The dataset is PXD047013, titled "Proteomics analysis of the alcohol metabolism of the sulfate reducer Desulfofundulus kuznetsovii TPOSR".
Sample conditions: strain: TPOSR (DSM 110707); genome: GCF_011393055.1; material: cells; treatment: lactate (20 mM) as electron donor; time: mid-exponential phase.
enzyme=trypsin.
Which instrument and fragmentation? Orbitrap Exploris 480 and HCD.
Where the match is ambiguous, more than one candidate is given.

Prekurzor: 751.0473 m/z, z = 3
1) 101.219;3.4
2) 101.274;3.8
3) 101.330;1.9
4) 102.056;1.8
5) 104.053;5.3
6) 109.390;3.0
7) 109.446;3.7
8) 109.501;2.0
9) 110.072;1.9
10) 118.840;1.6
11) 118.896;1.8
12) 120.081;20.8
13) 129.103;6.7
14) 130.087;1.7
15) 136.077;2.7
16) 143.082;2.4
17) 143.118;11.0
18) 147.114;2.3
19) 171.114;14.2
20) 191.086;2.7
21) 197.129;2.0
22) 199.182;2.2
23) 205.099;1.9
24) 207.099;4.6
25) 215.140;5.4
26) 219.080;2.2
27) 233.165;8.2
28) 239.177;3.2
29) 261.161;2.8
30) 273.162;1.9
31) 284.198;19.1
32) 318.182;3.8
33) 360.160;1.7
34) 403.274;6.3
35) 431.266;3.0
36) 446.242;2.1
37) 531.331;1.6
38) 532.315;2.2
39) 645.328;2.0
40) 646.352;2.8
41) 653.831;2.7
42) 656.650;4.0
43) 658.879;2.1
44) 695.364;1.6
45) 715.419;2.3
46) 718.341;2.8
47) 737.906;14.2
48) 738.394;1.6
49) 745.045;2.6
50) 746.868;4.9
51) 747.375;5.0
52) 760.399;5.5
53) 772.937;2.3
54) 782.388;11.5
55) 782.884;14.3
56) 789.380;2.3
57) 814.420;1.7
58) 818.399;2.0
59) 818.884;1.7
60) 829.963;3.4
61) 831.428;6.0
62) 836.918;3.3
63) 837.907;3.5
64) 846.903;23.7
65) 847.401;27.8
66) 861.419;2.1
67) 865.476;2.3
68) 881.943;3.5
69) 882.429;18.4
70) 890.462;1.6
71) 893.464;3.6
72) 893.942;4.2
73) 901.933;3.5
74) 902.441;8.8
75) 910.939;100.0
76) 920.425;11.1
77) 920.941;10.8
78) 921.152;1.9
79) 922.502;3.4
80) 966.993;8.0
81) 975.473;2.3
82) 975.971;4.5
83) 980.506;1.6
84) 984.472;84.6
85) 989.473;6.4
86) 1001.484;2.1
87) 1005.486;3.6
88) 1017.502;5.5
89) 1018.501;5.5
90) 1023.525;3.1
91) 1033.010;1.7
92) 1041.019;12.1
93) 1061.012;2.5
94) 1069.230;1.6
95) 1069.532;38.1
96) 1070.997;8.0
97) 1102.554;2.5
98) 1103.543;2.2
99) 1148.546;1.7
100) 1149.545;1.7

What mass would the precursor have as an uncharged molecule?
Multiplying (m/z − 1.00728) by 3 gives a neutral mass of 2250.120 Da.

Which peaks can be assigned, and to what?
* 102.056 = immonium E
* 104.053 = immonium M
* 120.081 = immonium F
* 129.103 = y(1)-18
* 130.087 = y(1)-17
* 143.118 = a(2)
* 147.114 = y(1)
* 171.114 = b(2)
* 205.099 = int. FG
* 233.165 = int. LF-28
* 261.161 = int. LF
* 284.198 = b(3)
* 318.182 = int. GLF
* 403.274 = a(4)
* 431.266 = b(4)
* 653.831 = y(10)(2+)
* 656.650 = y(16)(3+)
* 745.045 = prec-18(3+)
* 746.868 = y(11)(2+)
* 747.375 = y(11)(2+) M+1
* 782.388 = y(12)(2+)
* 782.884 = y(12)(2+) M+1
* 789.380 = b(14)(2+)
* 837.907 = y(13)-18(2+)
* 846.903 = y(13)(2+)
* 847.401 = y(13)(2+) M+1
* 882.429 = y(14)(2+)
* 901.933 = y(15)-18(2+)
* 910.939 = y(15)(2+)
* 975.473 = y(16)-18(2+)
* 975.971 = y(16)-18(2+) M+1
* 984.472 = y(16)(2+)
* 1041.019 = y(17)(2+)
* 1061.012 = y(18)-17(2+)
* 1069.532 = y(18)(2+)

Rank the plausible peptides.
LGLFGAEAWSEEMRRELEK
Estimated confidence: 0.99
Other candidates: nothing close
Apparently also in the isolation window: SMEEKLAAEIMDAANNTGGAVK/3 at m/z 750.70, with b(2) 219.080, y(6) 532.315, y(7) 646.352, y(8) 760.399, b(9) 989.473, y(11) 1017.502, b(10) 1102.554, y(12) 1148.546